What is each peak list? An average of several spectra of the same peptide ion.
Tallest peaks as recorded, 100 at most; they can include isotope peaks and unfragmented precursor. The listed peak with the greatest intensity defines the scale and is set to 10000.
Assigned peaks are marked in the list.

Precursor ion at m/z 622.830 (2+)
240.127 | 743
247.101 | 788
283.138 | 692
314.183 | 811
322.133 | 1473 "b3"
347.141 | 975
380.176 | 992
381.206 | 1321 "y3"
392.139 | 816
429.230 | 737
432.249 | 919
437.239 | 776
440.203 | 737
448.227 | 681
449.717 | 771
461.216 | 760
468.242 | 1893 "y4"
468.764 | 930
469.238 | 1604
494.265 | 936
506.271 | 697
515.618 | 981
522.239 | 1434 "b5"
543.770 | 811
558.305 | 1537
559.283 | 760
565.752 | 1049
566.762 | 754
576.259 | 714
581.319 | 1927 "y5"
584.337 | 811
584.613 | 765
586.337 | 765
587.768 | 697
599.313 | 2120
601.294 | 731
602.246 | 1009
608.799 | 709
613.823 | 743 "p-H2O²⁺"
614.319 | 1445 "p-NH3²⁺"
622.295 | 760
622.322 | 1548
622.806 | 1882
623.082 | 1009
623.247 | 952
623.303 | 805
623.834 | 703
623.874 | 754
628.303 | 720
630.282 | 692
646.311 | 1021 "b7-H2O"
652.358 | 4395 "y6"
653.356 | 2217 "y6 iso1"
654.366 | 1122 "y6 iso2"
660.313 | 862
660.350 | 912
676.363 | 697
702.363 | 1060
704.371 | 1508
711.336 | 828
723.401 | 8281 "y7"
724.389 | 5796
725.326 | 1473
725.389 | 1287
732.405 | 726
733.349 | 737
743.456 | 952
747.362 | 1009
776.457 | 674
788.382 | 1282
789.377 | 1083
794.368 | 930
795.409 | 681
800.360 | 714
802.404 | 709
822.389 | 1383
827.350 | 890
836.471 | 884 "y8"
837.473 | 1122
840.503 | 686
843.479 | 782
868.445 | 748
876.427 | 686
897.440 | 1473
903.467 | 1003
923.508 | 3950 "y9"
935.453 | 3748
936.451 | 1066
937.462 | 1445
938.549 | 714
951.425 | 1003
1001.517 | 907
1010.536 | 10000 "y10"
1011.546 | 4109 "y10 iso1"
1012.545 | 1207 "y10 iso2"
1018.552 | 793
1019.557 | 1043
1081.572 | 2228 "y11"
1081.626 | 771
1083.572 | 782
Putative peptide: YASSIAALSFSK
Assignment confidence: 0.99
Elemental formula: C57H89N13O18; Explained intensity: 37%; Backbone bonds with an ion: 9 of 11; Order taken from the database: F10-K12

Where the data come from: This sample is of Zea mays origin. The method of fragmentation was CID.